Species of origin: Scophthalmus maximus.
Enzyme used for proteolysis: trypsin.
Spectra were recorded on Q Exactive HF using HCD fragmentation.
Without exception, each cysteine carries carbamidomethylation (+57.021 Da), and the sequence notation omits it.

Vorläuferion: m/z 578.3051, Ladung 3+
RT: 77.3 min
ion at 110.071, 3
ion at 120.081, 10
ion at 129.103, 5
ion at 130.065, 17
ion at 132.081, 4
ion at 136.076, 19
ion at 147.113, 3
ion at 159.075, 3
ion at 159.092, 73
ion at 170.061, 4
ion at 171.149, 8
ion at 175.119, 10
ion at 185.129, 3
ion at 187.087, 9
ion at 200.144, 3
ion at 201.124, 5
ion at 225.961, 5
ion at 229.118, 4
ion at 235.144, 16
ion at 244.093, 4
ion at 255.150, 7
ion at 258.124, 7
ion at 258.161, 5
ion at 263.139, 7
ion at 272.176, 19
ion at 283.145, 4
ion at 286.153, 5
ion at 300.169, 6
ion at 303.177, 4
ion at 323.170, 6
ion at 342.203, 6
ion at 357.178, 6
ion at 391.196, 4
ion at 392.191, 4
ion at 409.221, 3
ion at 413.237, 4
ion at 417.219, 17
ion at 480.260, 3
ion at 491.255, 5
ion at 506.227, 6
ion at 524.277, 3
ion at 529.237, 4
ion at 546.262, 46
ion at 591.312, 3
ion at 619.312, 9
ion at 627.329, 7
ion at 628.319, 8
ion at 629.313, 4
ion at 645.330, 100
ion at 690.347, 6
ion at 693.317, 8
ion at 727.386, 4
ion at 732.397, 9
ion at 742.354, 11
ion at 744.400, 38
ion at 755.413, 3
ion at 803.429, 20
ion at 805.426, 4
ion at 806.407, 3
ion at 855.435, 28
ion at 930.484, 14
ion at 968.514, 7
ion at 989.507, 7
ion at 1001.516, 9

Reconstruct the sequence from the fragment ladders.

The precursor's neutral mass is 1731.893 Da, given m/z 578.3051 and charge 3+.

y ladder, starting at 19.018 for water plus a proton, read from the C-terminus:
y1 175.119: +156.101 = R
y2 303.177: +128.058 = Q
y3 417.219: +114.042 = N
y4 546.262: +129.043 = E
y5 645.330: +99.068 = V
y6 744.400: +99.070 = V
y7 930.484: +186.084 = W
y8 1001.516: +71.032 = A
Step from the final y ion to the whole peptide (MH+): 731.38 = residues left unassigned

The b ions, taken from the N-terminus, build up from a proton (1.007):
b2 263.139: +262.132 = a gap that fits V + Y (order open)
b3 391.196: +128.057 = Q
b4 506.227: +115.031 = D
b5 619.312: +113.085 = L/I
b6 732.397: +113.085 = L/I
b7 803.429: +71.032 = A
b8 989.507: +186.078 = W

So far the sequence reads {262.132}QDLLAWVVENQR, with masses in place of the unread parts. Any L could be I.

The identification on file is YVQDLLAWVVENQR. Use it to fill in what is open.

The gap of 262.132 is YV, calculated 262.132.
Calculated mass 1731.894 Da; observed 1731.893 Da.

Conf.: high
Annotation: 136.08 = immonium Y, 159.09 = immonium W, 175.12 = y1, 185.13 = internal-LA, 201.12 = internal-DL-CO, 229.12 = internal-DL, 235.14 = a2, 244.09 = internal-QD, 258.12 = internal-AW, 263.14 = b2, 286.15 = y2-NH3, 303.18 = y2, 323.17 = y5 2+, 342.20 = internal-DLL, 357.18 = internal-QDL, 391.20 = b3, 413.24 = internal-DLLA, 417.22 = y3, 506.23 = b4, 529.24 = y4-NH3, 546.26 = y4, 591.31 = a5, 619.31 = b5, 645.33 = y5, 732.40 = b6, 744.40 = y6, 803.43 = b7, 930.48 = y7, 989.51 = b8, 1001.52 = y8